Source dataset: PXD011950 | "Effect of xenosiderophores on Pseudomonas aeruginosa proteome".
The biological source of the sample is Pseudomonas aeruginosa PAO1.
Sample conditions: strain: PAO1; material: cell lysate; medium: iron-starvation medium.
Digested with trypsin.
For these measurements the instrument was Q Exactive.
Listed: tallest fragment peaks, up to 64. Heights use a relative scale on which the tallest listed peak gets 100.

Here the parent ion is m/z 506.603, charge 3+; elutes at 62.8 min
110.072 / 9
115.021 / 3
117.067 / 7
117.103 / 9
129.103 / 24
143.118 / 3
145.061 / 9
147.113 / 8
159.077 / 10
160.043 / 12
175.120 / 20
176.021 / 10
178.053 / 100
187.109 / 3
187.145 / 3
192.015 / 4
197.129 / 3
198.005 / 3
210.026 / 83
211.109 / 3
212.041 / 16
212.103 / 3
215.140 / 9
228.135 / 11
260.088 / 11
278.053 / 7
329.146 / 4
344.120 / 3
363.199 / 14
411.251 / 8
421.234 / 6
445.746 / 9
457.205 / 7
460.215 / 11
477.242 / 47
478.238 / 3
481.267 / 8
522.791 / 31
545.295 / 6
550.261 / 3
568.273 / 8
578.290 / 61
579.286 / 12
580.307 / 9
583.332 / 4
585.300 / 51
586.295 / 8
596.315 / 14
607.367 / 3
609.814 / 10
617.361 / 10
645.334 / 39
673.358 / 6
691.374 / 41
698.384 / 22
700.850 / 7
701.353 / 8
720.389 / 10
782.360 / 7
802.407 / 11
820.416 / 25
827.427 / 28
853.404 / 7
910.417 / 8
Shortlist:
1. KLNNDIELTNSTR | 99%
Modifications: none; Molecular formula: C62H108N20O24; Calculated mass: 1516.7845 Da; Share of listed intensity explained: 37%; Measured neutral mass: 1516.787 Da; Order not shown by the fragments: K1-D5, S11-T12
Assigned peaks:
110.072 / 9 (?)
115.021 / 3 (?)
117.067 / 7 (?)
117.103 / 9 (?)
129.103 / 24 (?)
143.118 / 3 (?)
145.061 / 9 (?)
147.113 / 8 (?)
159.077 / 10 (?)
160.043 / 12 (?)
175.120 / 20 (y1+)
176.021 / 10 (?)
178.053 / 100 (?)
187.109 / 3 (?)
187.145 / 3 (?)
192.015 / 4 (?)
197.129 / 3 (?)
198.005 / 3 (?)
210.026 / 83 (?)
211.109 / 3 (?)
212.041 / 16 (?)
212.103 / 3 (?)
215.140 / 9 (?)
228.135 / 11 (?)
260.088 / 11 (?)
278.053 / 7 (?)
329.146 / 4 (?)
344.120 / 3 (NND internal)
363.199 / 14 (y3+)
411.251 / 8 (?)
421.234 / 6 (?)
445.746 / 9 (?)
457.205 / 7 (LNND internal)
460.215 / 11 (y4-NH3+)
477.242 / 47 (y4+)
478.238 / 3 (?)
481.267 / 8 (?)
522.791 / 31 (?)
545.295 / 6 (?)
550.261 / 3 (?)
568.273 / 8 (b5-NH3+)
578.290 / 61 (y5+)
579.286 / 12 (?)
580.307 / 9 (?)
583.332 / 4 (?)
585.300 / 51 (b5+)
586.295 / 8 (?)
596.315 / 14 (?)
607.367 / 3 (?)
609.814 / 10 (?)
617.361 / 10 (?)
645.334 / 39 (?)
673.358 / 6 (y6-H2O+)
691.374 / 41 (y6+)
698.384 / 22 (b6+)
700.850 / 7 (?)
701.353 / 8 (?)
720.389 / 10 (?)
782.360 / 7 (?)
802.407 / 11 (y7-H2O+)
820.416 / 25 (y7+)
827.427 / 28 (b7+)
853.404 / 7 (?)
910.417 / 8 (?)